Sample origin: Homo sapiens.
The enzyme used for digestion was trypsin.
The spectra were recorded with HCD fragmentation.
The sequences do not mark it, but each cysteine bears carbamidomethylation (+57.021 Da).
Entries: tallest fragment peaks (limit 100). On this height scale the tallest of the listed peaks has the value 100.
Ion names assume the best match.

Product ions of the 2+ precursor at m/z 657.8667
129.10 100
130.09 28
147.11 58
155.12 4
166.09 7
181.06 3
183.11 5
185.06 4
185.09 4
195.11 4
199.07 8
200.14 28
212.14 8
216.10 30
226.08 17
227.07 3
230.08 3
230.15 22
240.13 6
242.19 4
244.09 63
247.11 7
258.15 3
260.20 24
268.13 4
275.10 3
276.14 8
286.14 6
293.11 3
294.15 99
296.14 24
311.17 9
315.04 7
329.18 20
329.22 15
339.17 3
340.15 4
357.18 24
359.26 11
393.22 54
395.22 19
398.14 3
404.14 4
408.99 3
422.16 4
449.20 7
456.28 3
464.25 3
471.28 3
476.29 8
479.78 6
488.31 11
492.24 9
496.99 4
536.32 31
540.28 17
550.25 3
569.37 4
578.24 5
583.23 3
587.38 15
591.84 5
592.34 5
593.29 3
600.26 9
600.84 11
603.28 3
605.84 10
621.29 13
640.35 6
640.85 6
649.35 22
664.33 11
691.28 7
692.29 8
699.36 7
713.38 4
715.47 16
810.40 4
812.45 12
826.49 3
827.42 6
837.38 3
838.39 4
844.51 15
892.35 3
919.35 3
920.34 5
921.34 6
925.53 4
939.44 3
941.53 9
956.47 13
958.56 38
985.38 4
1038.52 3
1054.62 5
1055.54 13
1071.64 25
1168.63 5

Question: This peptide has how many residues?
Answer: 11 amino acid residues.

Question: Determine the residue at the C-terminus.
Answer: K = lysine.

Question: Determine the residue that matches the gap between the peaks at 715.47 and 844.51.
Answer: Spacing 129.04 -> glutamate (E), residue mass 129.04.

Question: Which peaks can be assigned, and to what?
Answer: 147.11 y1 +K, 260.20 y2 +L, 359.26 y3 +V, 488.31 y4 +E, 587.38 y5 +V, 715.47 y6 +K, 844.51 y7 +E, 958.56 y8 +N, 479.78 y8^2, 1071.64 y9 +L, 536.32 y9^2, 600.84 y10^2 +E, 244.09 b2 +NE, 357.18 b3 +L, 600.26 b5 +NE, 827.42 b7 +KV, 956.47 b8 +E, 1055.54 b9 +V, 1168.63 b10 +L, 129.10 y1-H2O, 130.09 y1-NH3, 242.19 y2-H2O, 471.28 y4-NH3, 569.37 y5-H2O, 941.53 y8-NH3, 1054.62 y9-NH3, 591.84 y10-H2O^2, 226.08 b2-H2O, 227.07 b2-NH3, 339.17 b3-H2O, 340.15 b3-NH3, 583.23 b5-NH3, 810.40 b7-NH3, 939.44 b8-NH3, 1038.52 b9-NH3, 216.10 a2, 329.18 a3, 649.35 precursor-NH3^2, 230.15 int(EK-CO), 240.13 int(EK-H2O), 258.15 int(EK), 456.28 int(KVEV), 592.34 y10-H2O^2 13C

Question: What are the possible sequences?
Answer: NELNEKVEVLK (confidence 99%)

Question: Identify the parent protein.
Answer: Gamma-taxilin (TXLNG, Q9NUQ3), residues 446 to 456.